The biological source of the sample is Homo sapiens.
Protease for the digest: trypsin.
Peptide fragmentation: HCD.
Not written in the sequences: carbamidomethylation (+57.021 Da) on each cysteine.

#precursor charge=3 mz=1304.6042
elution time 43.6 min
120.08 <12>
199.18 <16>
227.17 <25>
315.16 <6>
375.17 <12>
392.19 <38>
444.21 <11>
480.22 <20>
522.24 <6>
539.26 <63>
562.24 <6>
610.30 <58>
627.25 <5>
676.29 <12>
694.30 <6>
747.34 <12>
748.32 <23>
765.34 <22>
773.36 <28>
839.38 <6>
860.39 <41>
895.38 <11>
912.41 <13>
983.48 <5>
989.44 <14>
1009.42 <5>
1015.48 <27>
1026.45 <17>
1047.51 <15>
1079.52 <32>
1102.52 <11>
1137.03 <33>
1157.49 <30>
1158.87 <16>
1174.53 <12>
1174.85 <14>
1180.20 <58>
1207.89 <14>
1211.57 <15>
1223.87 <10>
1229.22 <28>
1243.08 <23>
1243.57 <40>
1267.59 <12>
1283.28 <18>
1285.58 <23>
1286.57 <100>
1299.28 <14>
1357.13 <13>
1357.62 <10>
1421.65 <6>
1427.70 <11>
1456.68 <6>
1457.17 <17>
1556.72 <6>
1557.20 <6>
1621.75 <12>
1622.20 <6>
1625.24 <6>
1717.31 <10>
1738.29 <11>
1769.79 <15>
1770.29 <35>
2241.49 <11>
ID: LLFPEAEAEAENLPDDKPQQPTRPQEQSTGDTM[+15.9949]GR
Conf.: 0.90
PTMs: oxidation on M33
Calculated monoisotopic mass: 3910.8279 Da
Precursor mass error: -9.5 ppm
Explained intensity: 35%
Bonds covered: 9 of 34
From protein: Outer kinetochore KNL1 complex subunit ZWINT (ZWINT, O95229)
Protein positions: 223-257
Residues whose order the peaks leave open: P4-E7, A8-E9, A10-L13, P14-D15, P18-D31, T32-R35
Marked peaks: immonium F = 120.08 | a2 = 199.18 | b2 = 227.17 | y4 = 480.22 | y18^2+ = 1015.48 | y19-CH4SO^2+ = 1047.51 | y19^2+ = 1079.52 | y20^2+ = 1137.03 | y32^3+ = 1180.20 | y33^3+ = 1229.22 | y22^2+ = 1243.08 | y22^2+ isotope = 1243.57 | precursor-CH4SO^3+ = 1283.28 | b13 = 1427.70 | y26^2+ = 1456.68 | y28^2+ = 1556.72 | b15-H2O = 1621.75 | y32^2+ = 1769.79 | y32^2+ isotope = 1770.29